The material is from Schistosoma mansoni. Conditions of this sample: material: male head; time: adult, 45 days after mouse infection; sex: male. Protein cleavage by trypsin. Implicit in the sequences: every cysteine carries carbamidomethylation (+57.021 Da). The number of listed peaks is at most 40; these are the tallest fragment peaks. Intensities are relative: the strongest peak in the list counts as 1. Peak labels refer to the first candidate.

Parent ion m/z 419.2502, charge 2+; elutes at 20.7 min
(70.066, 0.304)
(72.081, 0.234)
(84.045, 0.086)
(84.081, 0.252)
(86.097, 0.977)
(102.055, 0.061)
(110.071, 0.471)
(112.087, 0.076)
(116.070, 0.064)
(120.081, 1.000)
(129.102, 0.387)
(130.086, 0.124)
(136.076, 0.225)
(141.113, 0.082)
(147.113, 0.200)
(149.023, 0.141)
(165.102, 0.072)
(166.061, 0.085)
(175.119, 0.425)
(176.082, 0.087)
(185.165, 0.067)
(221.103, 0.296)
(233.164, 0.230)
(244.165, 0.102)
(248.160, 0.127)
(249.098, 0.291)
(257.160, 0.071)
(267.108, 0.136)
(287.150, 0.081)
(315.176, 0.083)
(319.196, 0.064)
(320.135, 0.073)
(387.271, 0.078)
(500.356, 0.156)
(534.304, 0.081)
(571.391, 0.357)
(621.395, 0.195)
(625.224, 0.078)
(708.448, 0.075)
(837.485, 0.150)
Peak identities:
y1 +R 175.119
y3 +LV 387.271
y4 +L 500.356
y5 +A 571.391
y6 +H 708.448
b2 +EH 267.108
y2-NH3 257.160
b2-H2O 249.098
b3-H2O 320.135
a1 102.055
imm(V) 72.081
imm(E-H2O) 84.045
imm(L/I) 86.097
imm(H) 110.071
imm(R-NH3) 112.087
Peptide call: EHALLVR (confidence 99%)
Backbone bonds with an ion: 5 of 6; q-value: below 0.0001; Protein match: Tr-type G domain-containing protein (G4V5Z8); Location: 216-222; Precursor neutral mass: 836.486 Da; Residues whose order the peaks leave open: L5-V6